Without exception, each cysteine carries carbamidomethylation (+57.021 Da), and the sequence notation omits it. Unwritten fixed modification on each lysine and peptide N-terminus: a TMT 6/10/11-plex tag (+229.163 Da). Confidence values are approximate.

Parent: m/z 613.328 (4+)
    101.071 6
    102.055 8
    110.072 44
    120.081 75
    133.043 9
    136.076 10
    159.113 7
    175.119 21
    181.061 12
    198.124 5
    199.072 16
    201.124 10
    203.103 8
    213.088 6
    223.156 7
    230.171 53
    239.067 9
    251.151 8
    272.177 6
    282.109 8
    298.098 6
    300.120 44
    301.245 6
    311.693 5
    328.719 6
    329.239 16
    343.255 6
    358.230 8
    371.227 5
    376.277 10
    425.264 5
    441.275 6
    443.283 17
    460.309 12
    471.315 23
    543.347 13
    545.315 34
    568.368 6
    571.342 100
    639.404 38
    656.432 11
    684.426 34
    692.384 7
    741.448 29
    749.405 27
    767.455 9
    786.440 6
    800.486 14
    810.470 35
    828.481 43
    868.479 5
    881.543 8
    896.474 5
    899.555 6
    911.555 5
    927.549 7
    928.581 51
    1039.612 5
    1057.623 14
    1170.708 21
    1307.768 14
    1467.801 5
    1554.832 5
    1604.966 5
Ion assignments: Imm-F = 120.081, cleaved tag = 230.171, y6 = 928.581, Imm-H = 110.072, b3 = 545.315, b5 = 749.405, y1 = 175.119, y8 = 1170.708, y9 = 1307.768, y7 = 1057.623, Imm-C(cam) = 133.043, Imm-E = 102.055, b4 = 692.384, b1 = 343.255, b6 = 896.474, a6 = 868.479, y10 = 1467.801, y11 = 1554.832, y6-17 = 911.555, y7-18 = 1039.612
Peptide: LSDFGFSCHLEPGEKLR
P(correct): 99%
Mods: only the fixed ones
Elemental formula: C104[13C]8H174N26[15N]2O31S
Share of listed intensity explained: 39%
Bond coverage: 11 of 16
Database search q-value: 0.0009
Protein match: Phosphorylase b kinase gamma catalytic chain, liver/testis isoform (PHKG2, P15735)
Protein's organism: Homo sapiens
Neutral mass: 2449.283 Da
Order not fixed by the main ion series: S2-D3, P12-L16

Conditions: The sample was prepared from Homo sapiens. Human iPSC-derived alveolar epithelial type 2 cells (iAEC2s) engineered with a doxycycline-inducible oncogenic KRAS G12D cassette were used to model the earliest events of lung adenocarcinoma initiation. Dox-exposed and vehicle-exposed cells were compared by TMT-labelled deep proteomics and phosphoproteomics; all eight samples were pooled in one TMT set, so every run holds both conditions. Digestion was done with trypsin. Acquisition instrument: Q Exactive HF-X. Multiply charged fragments may be listed at their singly charged m/z, since the data were charge-deconvoluted.